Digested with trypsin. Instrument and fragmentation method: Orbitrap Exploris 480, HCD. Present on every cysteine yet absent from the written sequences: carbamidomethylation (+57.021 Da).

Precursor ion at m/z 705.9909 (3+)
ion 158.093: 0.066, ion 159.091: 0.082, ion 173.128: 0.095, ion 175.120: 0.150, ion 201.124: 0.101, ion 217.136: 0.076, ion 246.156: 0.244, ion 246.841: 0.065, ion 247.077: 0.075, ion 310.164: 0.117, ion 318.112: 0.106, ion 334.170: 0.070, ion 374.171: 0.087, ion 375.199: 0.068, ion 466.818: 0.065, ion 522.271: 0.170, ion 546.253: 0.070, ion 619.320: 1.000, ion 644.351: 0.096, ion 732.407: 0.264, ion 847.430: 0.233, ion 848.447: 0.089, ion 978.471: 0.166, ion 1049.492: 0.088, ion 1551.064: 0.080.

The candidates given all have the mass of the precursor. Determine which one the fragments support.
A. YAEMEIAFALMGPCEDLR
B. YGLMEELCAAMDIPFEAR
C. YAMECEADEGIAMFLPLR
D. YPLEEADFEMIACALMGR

YGLMEELCAAMDIPFEAR, labeled B.

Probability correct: 99%
Annotated peaks:
| m/z | ion |
|---|---|
| 158.093 | y1-NH3+ |
| 175.120 | y1+ |
| 246.156 | y2+ |
| 310.164 | y5++ |
| 318.112 | int(AMD) |
| 334.170 | b3+ |
| 374.171 | int(PFE) |
| 375.199 | y3+ |
| 522.271 | y4+ |
| 619.320 | y5+ |
| 732.407 | y6+ |
| 847.430 | y7+ |
| 978.471 | y8+ |
| 1049.492 | y9+ |